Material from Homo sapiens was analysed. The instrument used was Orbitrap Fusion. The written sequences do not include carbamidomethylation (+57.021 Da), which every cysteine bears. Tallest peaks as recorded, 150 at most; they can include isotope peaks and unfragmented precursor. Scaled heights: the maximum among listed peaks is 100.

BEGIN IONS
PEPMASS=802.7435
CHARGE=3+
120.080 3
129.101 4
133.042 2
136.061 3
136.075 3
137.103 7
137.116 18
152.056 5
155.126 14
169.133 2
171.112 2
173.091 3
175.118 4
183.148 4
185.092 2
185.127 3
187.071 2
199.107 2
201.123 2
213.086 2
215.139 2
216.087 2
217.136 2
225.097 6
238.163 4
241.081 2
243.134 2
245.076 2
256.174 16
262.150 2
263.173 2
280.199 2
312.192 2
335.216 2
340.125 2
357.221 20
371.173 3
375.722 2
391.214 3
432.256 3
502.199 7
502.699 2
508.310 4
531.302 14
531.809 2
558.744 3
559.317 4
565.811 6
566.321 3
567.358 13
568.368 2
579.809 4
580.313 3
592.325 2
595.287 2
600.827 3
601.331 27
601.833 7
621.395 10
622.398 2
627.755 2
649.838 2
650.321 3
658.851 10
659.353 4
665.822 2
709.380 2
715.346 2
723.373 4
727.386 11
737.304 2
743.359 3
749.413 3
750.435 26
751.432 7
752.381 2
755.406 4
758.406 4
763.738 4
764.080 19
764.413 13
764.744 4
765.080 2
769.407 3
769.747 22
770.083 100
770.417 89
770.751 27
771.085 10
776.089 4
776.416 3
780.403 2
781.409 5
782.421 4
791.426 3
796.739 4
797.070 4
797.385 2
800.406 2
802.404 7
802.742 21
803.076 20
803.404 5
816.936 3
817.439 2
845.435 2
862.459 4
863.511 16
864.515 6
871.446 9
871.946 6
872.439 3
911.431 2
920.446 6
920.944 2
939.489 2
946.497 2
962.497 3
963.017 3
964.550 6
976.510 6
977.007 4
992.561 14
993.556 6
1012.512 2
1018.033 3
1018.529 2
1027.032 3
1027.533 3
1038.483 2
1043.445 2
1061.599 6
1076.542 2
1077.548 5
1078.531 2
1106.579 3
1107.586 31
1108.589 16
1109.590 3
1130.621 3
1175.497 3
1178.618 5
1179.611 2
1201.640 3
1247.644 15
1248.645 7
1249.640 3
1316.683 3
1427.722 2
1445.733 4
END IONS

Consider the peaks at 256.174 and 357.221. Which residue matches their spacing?
Measured gap 101.047 versus residue mass 101.048: a match to threonine (T).

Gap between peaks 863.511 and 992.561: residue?
The residue matching the gap of 129.050 is glutamate (E), residue mass 129.043.

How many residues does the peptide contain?
It contains 20 residues.

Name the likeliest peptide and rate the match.
LR(+10)EVIEIEDAS(ph)PTK(+8)CPITTK(+8) - 0.99

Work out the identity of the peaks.
155.126	y1+
256.174	y2+
357.221	y3+
567.358	y5+
727.386	y6+
964.550	y8+
1061.599	y9+
531.302	y9++
650.321	y11++
280.199	b2+
508.310	b4+
621.395	b5+
750.435	b6+
375.722	b6++
863.511	b7+
992.561	b8+
1107.586	b9+
1178.618	b10+
137.116	y1-H2O+
238.163	y2-H2O+
709.380	y6-H2O+
1130.621	y10-H3PO4+
565.811	y10-H3PO4++
601.331	y11-H3PO4++
1316.683	y12-H3PO4+
658.851	y12-H3PO4++
263.173	b2-NH3+
1247.644	b11-H3PO4+
1445.733	b13-H3PO4+
723.373	b13-H3PO4++
791.426	b14-H3PO4++
871.446	b15-H3PO4++
911.431	b15-H2O++
976.510	b17-H3PO4++
1027.032	b18-H3PO4++
770.083	precursor-H3PO4+++
796.739	precursor-H2O+++
802.742	precursor+++
171.112	internal PT-CO
187.071	internal DA
199.107	internal PT
215.139	internal IT
243.134	internal IE
245.076	internal ED
312.192	internal PIT
335.216	internal PTK(+8)
371.173	internal CPI
133.042	imm. C(cam)
531.809	y9++ 13C
566.321	y10-H3PO4++ 13C
568.368	y5+ 13C
601.833	y11-H3PO4++ 13C
622.398	b5+ 13C
659.353	y12-H3PO4++ 13C
751.432	b6+ 13C
770.417	precursor-H3PO4+++ 13C
770.751	precursor-H3PO4+++ 13C2
771.085	precursor-H3PO4+++ 13C3
797.070	precursor-H2O+++ 13C
803.076	precursor+++ 13C
803.404	precursor+++ 13C2
864.515	b7+ 13C
871.946	b15-H3PO4++ 13C
872.439	b15-H3PO4++ 13C2
977.007	b17-H3PO4++ 13C
993.556	b8+ 13C
1027.533	b18-H3PO4++ 13C
1108.589	b9+ 13C
1109.590	b9+ 13C2
1179.611	b10+ 13C
1248.645	b11-H3PO4+ 13C
1249.640	b11-H3PO4+ 13C2

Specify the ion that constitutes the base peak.
At m/z 770.083 the ion is precursor-H3PO4+++, which denotes the whole peptide after loss of phosphoric acid.

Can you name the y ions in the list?
y1, y2, y3, y5, y6, y8, y9 and y11.

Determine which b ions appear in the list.
b2, b4, b5, b6, b7, b8, b9 and b10.